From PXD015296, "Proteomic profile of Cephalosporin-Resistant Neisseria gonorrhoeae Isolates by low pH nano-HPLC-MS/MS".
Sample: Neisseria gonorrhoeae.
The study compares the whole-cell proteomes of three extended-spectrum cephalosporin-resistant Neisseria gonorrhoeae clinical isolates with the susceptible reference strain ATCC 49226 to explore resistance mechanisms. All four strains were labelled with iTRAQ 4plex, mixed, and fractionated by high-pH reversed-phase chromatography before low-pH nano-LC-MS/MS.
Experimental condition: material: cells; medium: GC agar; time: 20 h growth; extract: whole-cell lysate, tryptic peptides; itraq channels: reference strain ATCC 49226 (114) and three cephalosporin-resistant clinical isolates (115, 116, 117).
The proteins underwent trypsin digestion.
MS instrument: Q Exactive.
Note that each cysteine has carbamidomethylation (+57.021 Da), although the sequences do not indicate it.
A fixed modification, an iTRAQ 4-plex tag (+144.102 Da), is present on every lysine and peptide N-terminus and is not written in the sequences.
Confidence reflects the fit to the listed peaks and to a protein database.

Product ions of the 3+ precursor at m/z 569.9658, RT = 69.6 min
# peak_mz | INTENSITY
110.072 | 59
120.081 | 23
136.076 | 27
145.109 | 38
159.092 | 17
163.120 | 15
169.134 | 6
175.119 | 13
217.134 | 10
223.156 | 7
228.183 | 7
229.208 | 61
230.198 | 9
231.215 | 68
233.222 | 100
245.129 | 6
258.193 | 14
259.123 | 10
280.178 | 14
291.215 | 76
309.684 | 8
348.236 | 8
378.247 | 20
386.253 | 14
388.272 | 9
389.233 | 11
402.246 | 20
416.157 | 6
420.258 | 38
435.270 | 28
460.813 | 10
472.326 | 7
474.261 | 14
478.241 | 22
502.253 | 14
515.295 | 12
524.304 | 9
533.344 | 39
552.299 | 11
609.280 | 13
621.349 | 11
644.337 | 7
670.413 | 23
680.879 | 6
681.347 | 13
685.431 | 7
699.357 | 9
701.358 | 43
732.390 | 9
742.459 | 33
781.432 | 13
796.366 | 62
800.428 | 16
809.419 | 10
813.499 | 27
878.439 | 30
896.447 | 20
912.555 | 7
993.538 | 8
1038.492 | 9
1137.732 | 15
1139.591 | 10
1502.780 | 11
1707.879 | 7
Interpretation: LMYEDLEHLEK 99%
Mods: only the fixed ones | Chemical formula: C71[13C]6H122N16[15N]2O23S | Calculated monoisotopic mass: 1706.8793 Da | Precursor error: -2.2 ppm | Intensity explained: 35% | Bonds covered: 9 of 10 | Protein: Chaperone protein ClpB (clpB, A0AB74EGG2) | Position in protein: 501-511 | Observed mass: 1706.876 Da | Residues whose order the peaks leave open: L6-E7
Annotation: y1+ at 291.215 | b5+ at 796.366 | imm(H) at 110.072 | y3+ at 533.344 | intact tag at 145.109 | y2+ at 420.258 | imm(Y) at 136.076 | y2-H2O+ at 402.246 | b1+ at 258.193 | y5-H2O+ at 781.432 | b4+ at 681.347 | b3+ at 552.299 | b2+ at 389.233 | a3+ at 524.304 | a1+ at 230.198 | b7+ at 1038.492 | precursor+ at 1707.879